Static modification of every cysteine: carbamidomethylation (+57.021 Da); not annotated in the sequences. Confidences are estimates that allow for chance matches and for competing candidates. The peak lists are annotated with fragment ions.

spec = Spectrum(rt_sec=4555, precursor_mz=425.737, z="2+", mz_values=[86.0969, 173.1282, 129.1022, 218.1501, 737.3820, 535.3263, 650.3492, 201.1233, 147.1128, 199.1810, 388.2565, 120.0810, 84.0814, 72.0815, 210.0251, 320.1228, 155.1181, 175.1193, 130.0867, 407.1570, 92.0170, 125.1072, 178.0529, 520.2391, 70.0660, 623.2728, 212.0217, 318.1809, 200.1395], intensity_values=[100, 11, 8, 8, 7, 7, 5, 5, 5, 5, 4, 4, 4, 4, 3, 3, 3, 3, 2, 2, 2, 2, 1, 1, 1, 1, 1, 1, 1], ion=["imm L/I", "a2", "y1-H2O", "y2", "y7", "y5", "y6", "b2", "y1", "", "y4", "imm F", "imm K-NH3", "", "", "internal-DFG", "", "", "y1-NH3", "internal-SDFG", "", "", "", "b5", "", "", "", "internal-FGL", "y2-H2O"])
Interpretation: LSDFGLAK [toss-up]; alternatively ISDFGLAK [toss-up]
These differ only by I and L, which have the same mass.
Neutral mass: 849.459 Da

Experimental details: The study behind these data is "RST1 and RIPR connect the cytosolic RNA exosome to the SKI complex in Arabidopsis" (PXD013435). Source species: Arabidopsis thaliana. Recorded for this sample: strain: Col-0; material: flower buds. Digestion enzyme: trypsin. The peptides were measured on Q Exactive.